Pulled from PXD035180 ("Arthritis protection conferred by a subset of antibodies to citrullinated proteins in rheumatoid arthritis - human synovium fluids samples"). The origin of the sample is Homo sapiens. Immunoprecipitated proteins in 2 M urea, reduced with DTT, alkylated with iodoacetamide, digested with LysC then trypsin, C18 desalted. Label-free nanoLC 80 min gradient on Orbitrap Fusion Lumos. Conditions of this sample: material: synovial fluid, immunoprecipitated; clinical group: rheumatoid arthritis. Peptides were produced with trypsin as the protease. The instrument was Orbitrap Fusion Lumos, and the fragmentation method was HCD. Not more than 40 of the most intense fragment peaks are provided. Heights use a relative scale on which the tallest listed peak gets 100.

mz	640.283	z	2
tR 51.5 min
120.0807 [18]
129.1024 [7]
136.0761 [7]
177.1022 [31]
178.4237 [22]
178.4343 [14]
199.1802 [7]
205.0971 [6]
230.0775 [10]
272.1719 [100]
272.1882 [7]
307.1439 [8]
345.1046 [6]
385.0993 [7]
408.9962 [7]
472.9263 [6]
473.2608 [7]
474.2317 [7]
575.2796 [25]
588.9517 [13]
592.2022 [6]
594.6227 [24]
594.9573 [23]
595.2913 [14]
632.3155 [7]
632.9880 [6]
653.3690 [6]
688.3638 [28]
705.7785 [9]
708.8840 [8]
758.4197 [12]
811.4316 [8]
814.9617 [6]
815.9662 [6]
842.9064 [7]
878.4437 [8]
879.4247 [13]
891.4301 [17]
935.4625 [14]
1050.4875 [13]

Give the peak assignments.
272.1719 is y2, 474.2317 is y4, 575.2796 is y5, 688.3638 is y6, 878.4437 is y7, 935.4625 is y8, 1050.4875 is y9, 230.0775 is b2, 345.1046 is b3, 592.2022 is b5, 385.0993 is b4-NH3

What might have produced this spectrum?
1. DNDGW(+3.99)LTSDPR, 0.90

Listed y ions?
y2, y4, y5, y6, y7, y8 and y9.